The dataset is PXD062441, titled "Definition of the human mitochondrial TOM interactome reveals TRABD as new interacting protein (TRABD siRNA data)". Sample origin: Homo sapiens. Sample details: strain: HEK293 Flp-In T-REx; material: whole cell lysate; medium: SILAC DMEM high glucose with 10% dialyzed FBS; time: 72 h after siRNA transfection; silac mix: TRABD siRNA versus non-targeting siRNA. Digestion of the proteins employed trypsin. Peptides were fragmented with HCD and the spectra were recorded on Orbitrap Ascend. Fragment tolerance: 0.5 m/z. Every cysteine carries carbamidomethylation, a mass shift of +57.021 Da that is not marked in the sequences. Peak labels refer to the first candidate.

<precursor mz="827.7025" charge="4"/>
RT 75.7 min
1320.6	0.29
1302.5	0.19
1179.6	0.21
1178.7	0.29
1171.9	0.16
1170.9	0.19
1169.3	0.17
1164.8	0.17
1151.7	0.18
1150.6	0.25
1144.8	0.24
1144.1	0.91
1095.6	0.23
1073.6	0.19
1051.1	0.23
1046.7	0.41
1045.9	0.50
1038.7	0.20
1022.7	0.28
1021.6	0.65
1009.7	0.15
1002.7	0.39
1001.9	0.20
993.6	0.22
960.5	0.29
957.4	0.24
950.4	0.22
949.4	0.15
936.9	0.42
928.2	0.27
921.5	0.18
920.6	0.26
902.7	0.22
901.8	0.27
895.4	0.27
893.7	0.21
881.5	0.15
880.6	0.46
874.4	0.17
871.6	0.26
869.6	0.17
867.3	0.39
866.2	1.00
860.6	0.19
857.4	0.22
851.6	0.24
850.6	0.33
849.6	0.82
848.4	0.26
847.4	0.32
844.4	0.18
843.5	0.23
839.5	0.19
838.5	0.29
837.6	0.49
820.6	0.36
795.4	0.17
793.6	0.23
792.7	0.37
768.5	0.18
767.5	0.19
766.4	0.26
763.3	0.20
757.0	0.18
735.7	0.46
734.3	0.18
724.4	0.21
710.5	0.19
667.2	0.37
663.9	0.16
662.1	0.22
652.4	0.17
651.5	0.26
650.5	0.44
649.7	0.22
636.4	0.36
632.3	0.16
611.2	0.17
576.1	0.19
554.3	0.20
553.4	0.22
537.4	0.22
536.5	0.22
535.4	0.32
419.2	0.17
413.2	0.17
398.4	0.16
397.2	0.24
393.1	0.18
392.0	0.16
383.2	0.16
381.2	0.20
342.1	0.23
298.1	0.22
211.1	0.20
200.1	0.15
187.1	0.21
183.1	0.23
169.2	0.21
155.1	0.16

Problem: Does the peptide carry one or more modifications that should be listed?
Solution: Yes, list a heavy SILAC label on R21 and a heavy SILAC label on K31.

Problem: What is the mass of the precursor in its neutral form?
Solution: With 1.00728 as the proton mass, (m/z − 1.00728) × 4 = 3306.781 Da.

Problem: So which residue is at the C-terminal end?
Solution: K = lysine.

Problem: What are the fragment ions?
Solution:
- y4, 553.4
- y5, 650.5
- y7, 860.6
- y15^2, 880.6
- y16^2, 936.9
- y17^2, 1002.7
- y18^2, 1045.9
- y19^2, 1095.6
- y20^2, 1144.1
- b7, 611.2
- b8, 724.4
- b9, 837.6
- b11, 1021.6
- y4-H2O, 535.4
- y7-NH3, 843.5
- y1 or b2, 155.1
- y20^3 or y6, 763.3
- b9 iso1, 838.5
- b11 iso1, 1022.7

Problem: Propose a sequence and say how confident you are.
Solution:
1. GPVTNAAILLAPVSMLSSDFR[Label:13C(6)15N(4)]PSLPLPHFNK[Label:13C(6)15N(2)] 0.99

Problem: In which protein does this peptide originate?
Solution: WD repeat-containing protein 18 (WDR18, Q9BV38), residues 311 to 341.

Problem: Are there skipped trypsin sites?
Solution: None.

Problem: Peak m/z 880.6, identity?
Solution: The peak at m/z 880.6 is the ion y15^2, which here means the last 15 residues (SSDFRPSLPLPHFNK), charge 2+.

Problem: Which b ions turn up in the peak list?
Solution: b7, b8, b9 and b11.